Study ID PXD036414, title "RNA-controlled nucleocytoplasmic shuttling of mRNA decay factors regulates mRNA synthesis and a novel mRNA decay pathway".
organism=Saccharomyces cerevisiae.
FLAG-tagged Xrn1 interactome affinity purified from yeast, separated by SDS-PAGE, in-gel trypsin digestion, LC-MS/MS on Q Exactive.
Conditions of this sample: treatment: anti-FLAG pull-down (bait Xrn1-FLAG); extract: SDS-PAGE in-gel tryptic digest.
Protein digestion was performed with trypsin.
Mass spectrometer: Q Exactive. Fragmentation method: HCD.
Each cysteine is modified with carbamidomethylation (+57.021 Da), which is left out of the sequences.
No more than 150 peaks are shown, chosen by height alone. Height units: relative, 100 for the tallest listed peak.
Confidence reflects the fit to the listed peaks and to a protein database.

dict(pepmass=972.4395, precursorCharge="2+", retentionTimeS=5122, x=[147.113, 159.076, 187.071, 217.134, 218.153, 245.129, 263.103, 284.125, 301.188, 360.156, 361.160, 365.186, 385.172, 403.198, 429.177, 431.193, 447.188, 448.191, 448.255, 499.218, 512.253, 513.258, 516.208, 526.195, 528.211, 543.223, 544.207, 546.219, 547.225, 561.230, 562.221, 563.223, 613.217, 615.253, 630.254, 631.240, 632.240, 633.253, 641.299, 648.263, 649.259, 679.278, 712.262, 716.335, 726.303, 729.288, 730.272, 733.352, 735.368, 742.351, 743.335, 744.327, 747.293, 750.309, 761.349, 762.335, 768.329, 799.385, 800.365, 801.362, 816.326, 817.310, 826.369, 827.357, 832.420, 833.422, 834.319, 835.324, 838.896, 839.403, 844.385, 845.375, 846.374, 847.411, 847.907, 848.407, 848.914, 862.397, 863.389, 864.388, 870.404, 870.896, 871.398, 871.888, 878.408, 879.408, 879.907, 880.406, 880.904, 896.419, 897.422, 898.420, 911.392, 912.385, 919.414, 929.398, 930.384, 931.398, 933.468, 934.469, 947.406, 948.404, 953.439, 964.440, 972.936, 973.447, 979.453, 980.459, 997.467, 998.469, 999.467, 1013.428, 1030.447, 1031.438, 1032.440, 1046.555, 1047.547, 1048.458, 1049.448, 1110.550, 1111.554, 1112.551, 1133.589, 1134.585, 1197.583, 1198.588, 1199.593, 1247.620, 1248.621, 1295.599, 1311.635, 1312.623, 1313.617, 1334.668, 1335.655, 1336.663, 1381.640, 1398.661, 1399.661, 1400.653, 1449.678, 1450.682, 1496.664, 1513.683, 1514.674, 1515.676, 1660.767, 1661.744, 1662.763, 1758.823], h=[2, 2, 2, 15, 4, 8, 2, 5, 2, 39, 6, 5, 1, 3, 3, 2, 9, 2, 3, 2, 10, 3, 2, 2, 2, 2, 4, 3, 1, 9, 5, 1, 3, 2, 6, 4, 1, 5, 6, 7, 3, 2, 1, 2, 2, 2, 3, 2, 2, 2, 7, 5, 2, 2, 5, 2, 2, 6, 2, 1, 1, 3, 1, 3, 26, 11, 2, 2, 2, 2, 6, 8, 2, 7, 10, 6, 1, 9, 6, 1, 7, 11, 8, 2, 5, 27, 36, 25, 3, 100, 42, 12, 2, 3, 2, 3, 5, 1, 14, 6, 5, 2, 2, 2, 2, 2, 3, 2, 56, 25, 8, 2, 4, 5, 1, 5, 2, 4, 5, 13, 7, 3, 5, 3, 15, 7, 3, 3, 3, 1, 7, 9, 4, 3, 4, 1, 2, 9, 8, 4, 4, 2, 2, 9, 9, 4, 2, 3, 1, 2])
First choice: GEPFDSNSITPGTEFM[Oxidation]AK
Conf.: 99%
Mods: oxidation on M16 | Theoretical neutral mass: 1942.8619 Da | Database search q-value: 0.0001 | Protein's organism: Saccharomyces cerevisiae | Observed mass: 1942.864 Da | Residues whose order the peaks leave open: G1-E2, P11-G12
Assigned peaks: y8 896.42, y9 997.47, y8 isotope 897.42, int(PFD) 360.16, y16++ isotope 879.91, y16++ 879.41, y8-CH4SO 832.42, y9 isotope 998.47, y16++ 2nd isotope 880.41, int(PF-CO) 217.13, y11 1197.58, y9-CH4SO 933.47, y10 1110.55, y8 2nd isotope 898.42, y16-NH3++ 870.90, y8-CH4SO isotope 833.42, y4 512.25, y16-CH4SO++ isotope 847.91, int(PFDS) 447.19, y14 1513.68, y13 1398.66, int(PFDSN) 561.23, y14 isotope 1514.67, int(PF) 245.13, y13 isotope 1399.66, y9 2nd isotope 999.47, y16-NH3++ isotope 871.40, y11 isotope 1198.59, y16-H2O++ 870.40, y12 1311.64, y10 isotope 1111.55, y16-CH4SO++ 847.41, int(PFDSNS) 648.26, y9-CH4SO isotope 934.47, y16-CH4SO++ 2nd isotope 848.41, int(PFD) isotope 361.16, y5 641.30, y11-CH4SO 1133.59, y10-CH4SO 1046.56, b3 284.13, b9 947.41, b10-NH3 1031.44, y3 365.19, y8-H2O 878.41, b9-NH3 930.38, b6 633.25, y14 2nd isotope 1515.68, y2 218.15, b10 1048.46, b10-H2O 1030.45, y13 2nd isotope 1400.65, y14-CH4SO 1449.68, y9-H2O 979.45, b5 546.22, b8-NH3 817.31, b9-H2O 929.40, b7-NH3 730.27, y4-CH4SO 448.26, y11 2nd isotope 1199.59, y12-CH4SO 1247.62, y10 2nd isotope 1112.55, y13-CH4SO 1334.67, y12-CH4SO isotope 1248.62, a4 403.20, y11-CH4SO isotope 1134.59, y16++ 3rd isotope 880.90, y4 isotope 513.26, b9 isotope 948.40, b8 834.32, b7 747.29, y14-CH4SO isotope 1450.68, y15 1660.77, b5-H2O 528.21, y1 147.11, y7-CH4SO 735.37, y9-H2O isotope 980.46, int(PFDS) isotope 448.19, b2 187.07, a2 159.08, y13-NH3 1381.64, b4 431.19, y6 742.35, y14-NH3 1496.66, a9 919.41, y3-CH4SO 301.19, int(PGTEFM[Oxidation]) 679.28, b7-H2O 729.29, b8 isotope 835.32, int(FD) 263.10, int(PGTE) 385.17, b10-NH3 isotope 1032.44, y16-CH4SO++ 3rd isotope 848.91, b5 isotope 547.23, b8-H2O 816.33